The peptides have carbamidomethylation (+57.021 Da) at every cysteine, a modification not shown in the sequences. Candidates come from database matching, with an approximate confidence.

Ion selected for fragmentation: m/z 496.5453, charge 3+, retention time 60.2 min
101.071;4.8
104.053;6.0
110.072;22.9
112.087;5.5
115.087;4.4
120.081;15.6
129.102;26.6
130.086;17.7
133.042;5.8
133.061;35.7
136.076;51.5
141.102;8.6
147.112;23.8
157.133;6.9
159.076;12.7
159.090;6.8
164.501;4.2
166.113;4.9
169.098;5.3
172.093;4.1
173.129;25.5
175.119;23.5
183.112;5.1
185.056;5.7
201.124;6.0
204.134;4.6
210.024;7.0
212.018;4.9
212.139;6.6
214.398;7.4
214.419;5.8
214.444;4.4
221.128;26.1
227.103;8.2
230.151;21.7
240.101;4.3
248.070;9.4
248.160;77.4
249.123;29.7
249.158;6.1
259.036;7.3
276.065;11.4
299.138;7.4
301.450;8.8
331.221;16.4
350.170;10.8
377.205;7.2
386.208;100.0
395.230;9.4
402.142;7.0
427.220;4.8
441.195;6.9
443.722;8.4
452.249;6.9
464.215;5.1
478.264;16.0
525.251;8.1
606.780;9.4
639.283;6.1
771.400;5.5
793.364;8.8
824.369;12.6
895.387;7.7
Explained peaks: 175.119 [y1 +R]; 331.221 [y2 +R]; 166.113 [y2^2+]; 771.400 [y6]; 386.208 [y6^2+]; 443.722 [y7^2+ +D]; 525.251 [y8^2+ +Y]; 606.780 [y9^2+ +Y]; 276.065 [b2 +DC]; 377.205 [y6-H2O^2+]; 248.070 [a2]; 441.195 [int DPEV]; 112.087 [R-NH3 immonium]; 133.042 [C(cam) immonium]; 136.076 [Y immonium]
Shortlist:
1) DCYYDPEVDRR: 0.99
Elemental formula: C62H90N18O23S
Error: -0.4 ppm
Intensity explained: 32%
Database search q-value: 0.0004
Measured neutral mass: 1486.614 Da
Order taken from the database: D1-C2, P6-D9

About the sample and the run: The sample analysed here came from Sus scrofa domesticus. Protease: trypsin. Instrument = Q Exactive HF; fragmentation = HCD.